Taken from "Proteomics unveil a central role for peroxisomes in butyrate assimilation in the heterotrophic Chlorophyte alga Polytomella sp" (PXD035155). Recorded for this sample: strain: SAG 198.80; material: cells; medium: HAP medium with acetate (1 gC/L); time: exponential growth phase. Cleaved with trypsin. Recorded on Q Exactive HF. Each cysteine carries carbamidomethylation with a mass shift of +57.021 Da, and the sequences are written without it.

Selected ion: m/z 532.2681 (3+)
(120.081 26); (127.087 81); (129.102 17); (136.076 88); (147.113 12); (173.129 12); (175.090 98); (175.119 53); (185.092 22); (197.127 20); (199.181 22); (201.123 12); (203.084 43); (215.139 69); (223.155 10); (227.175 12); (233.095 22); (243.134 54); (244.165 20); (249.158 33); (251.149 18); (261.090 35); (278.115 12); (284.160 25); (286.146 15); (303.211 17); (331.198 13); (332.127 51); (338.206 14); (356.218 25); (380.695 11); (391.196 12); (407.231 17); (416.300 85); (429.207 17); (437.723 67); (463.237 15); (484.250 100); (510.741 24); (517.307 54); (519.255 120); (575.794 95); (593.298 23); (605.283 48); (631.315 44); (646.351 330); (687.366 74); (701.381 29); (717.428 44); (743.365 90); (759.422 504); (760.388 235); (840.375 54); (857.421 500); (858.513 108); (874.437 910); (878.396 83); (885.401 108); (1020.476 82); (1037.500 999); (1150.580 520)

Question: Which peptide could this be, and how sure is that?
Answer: AMEILYNNDDLKR
ID confidence: confident, 99%

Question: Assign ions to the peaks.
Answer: 136.076 imm Y, 175.090 a2, 175.119 y1, 199.181 IL-CO internal, 203.084 b2, 215.139 EI-CO internal, 227.175 IL internal, 233.095 ME-CO internal, 243.134 EI internal, 261.090 ME internal, 278.115 YN internal, 303.211 y2, 332.127 b3, 338.206 EIL-H2O internal, 356.218 EIL internal, 380.695 y6++, 391.196 LYN internal, 416.300 y3, 429.207 y7-NH3++, 437.723 y7++, 510.741 y8-NH3++, 519.255 y8++, 575.794 y9++, 646.351 y5, 743.365 y6-NH3, 760.388 y6, 857.421 y7-NH3, 874.437 y7, 1020.476 y8-NH3, 1037.500 y8, 1150.580 y9

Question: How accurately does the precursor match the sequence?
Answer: Using the theoretical m/z of 532.2680, one obtains an error of +0.2 ppm.

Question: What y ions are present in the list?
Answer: y1, y2, y3, y5, y6, y7, y8 and y9.

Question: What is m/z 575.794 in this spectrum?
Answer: m/z 575.794: y9++, the last 9 residues (LYNNDDLKR), charge 2+.